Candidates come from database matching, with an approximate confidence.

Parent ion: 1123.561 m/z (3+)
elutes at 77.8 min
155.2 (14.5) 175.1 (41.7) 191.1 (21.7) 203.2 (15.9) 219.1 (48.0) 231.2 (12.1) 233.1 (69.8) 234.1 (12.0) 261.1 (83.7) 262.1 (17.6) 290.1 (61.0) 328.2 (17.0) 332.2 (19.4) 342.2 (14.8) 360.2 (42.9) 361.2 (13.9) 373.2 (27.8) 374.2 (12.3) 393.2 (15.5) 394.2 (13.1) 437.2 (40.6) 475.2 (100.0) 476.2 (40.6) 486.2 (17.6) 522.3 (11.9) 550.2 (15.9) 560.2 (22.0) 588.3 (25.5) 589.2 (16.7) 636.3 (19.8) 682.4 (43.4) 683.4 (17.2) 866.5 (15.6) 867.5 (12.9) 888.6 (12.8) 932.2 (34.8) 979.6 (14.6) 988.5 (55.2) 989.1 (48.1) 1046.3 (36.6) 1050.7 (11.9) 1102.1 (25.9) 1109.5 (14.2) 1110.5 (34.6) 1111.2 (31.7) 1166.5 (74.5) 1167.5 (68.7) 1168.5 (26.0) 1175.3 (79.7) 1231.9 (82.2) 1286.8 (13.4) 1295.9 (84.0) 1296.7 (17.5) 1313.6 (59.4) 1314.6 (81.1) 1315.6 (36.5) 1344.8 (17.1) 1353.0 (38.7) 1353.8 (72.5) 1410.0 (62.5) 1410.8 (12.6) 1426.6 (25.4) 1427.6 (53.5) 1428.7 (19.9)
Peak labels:
175.1: y1 +R
682.4: y6
342.2: y6++
888.6: y17++
932.2: y18++ +S
988.5: y19++ +I
1046.3: y20++ +D
1110.5: y21++ +E
1175.3: y22++ +E
1231.9: y23++ +L
1295.9: y24++ +K
1353.0: y25++ +D
1410.0: y26++ +I
219.1: b2 +AF
290.1: b3 +A
437.2: b4 +M(+15.99)
550.2: b5 +I
332.2: b6++ +I
1286.8: y24-H2O++
191.1: a2
979.6: y9-NH3 or y19-H2O++
1050.7: y29+++ or y10-NH3
683.4: y6 iso1
Proposed sequence: AFAM(+15.99)IIDKLEEDISSSMTNSTAASRPPVTLR via the M+1 peak (speculative, 35%) or AFAM(+15.99)IIDKLEEDISSSMTN(+0.98)STAASRPPVTLR (speculative, 15%)

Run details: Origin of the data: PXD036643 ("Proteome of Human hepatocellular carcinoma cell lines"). Sample from Homo sapiens. Sample conditions: run type: fraction series; strain: HCCLM3; material: cultured cells; health: hepatocellular carcinoma; medium: DMEM with 10% fetal bovine serum; extract: whole-cell lysate tryptic peptides, high-pH reversed-phase fractionated; fraction: 1. The proteins had been digested by trypsin. Instrument: Q Exactive HF, HCD. Fragment m/z values are accurate only to about 0.5.